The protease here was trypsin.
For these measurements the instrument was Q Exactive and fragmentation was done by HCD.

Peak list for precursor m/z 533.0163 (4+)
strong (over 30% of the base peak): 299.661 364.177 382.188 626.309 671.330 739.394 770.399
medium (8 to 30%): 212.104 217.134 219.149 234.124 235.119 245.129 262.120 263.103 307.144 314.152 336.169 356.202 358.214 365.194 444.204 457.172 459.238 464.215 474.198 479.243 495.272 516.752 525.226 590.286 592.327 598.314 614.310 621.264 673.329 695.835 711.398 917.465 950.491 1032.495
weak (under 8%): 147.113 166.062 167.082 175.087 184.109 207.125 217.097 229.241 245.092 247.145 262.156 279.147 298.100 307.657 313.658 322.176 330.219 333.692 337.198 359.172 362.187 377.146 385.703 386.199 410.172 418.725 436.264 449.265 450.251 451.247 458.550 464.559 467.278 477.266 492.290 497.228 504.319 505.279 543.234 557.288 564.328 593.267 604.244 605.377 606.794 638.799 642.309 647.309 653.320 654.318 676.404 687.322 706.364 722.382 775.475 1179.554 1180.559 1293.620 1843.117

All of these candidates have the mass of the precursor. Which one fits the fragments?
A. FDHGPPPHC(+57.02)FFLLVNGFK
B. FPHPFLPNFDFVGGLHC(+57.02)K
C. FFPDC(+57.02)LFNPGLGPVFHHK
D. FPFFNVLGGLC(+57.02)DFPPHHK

The answer is B.

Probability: 99%
Peak labels: 147.113 -> y1+ | 184.109 -> int. PN-CO | 207.125 -> int. PH-CO | 212.104 -> int. PN | 217.134 -> a2+ | 219.149 -> int. FV-CO | 234.124 -> int. NF-CO | 235.119 -> int. PH | 245.129 -> b2+ | 247.145 -> int. FV | 262.120 -> int. NF | 263.103 -> int. FD | 279.147 -> y4++ | 307.144 -> y2+ | 307.657 -> y5++ | 313.658 -> b5++ | 336.169 -> y6++ | 358.214 -> int. PFL | 359.172 -> int. PNF | 364.177 -> b3-H2O+ | 365.194 -> int. GGLH | 377.146 -> int. NFD | 382.188 -> b3+ | 385.703 -> y7++ | 410.172 -> int. FDF | 418.725 -> b7++ | 444.204 -> y3+ | 451.247 -> a4+ | 459.238 -> y8++ | 474.198 -> int. PNFD | 479.243 -> b4+ | 495.272 -> int. HPFL | 516.752 -> y9++ | 557.288 -> y4+ | 590.286 -> y10++ | 592.327 -> int. PHPFL | 598.314 -> a5+ | 606.794 -> b10++ | 614.310 -> y5+ | 621.264 -> int. PNFDF | 626.309 -> b5+ | 638.799 -> y11-NH3++ | 647.309 -> y11++ | 671.330 -> y6+ | 687.322 -> y12-NH3++ | 695.835 -> y12++ | 711.398 -> a6+ | 739.394 -> b6+ | 770.399 -> y7+ | 917.465 -> y8+ | 950.491 -> b8+ | 1032.495 -> y9+ | 1179.554 -> y10+